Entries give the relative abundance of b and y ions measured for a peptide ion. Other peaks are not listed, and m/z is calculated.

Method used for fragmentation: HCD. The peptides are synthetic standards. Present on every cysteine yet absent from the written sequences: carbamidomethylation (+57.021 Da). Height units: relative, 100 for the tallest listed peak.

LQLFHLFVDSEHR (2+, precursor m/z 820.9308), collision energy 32
(175.12 25) [y1]
(242.15 100) [b2]
(312.18 29) [y2]
(355.23 41) [b3]
(502.30 7) [b4]
(528.25 49) [y4]
(570.28 26) [y9++]
(639.36 25) [b5]
(643.28 19) [y5]
(643.82 17) [y10++]
(700.36 16) [y11++]
(742.35 34) [y6]
(752.45 25) [b6]
(889.42 87) [y7]
(998.58 5) [b8]
(1002.50 75) [y8]
(1139.56 65) [y9]
(1286.63 30) [y10]
(1399.71 18) [y11]

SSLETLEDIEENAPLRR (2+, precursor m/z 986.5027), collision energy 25
(175.12 38) [y1]
(518.25 8) [b5]
(549.31 100) [y9++]
(606.82 28) [y10++]
(612.39 7) [y5]
(631.33 9) [b6]
(726.44 22) [y6]
(727.88 4) [y12++]
(760.37 14) [b7]
(778.41 41) [y13++]
(855.48 24) [y7]
(875.40 32) [b8]
(984.52 5) [y8]
(988.48 10) [b9]
(1097.61 46) [y9]
(1117.53 7) [b10]
(1212.63 5) [y10]
(1797.89 10) [b16]

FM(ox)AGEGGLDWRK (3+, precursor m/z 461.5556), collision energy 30
(147.11 25) [y1]
(245.15 20) [y3++]
(295.11 21) [b2]
(302.66 12) [y4++]
(303.21 9) [y2]
(366.15 3) [b3]
(387.72 12) [y6++]
(416.23 33) [y7++]
(480.75 20) [y8++]
(489.29 83) [y3]
(509.26 48) [y9++]
(544.78 100) [y10++]
(604.32 62) [y4]
(618.30 36) [y11++]
(666.26 5) [b7]
(717.40 10) [y5]
(774.43 17) [y6]
(831.45 47) [y7]
(960.49 10) [y8]
(1017.51 13) [y9]

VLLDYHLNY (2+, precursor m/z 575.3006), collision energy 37
(182.08 15) [y1]
(213.16 100) [b2]
(296.12 6) [y2]
(409.21 6) [y3]
(546.27 47) [y4]
(709.33 26) [y5]
(741.39 5) [b6]
(824.36 22) [y6]
(937.44 30) [y7]
(1050.53 8) [y8]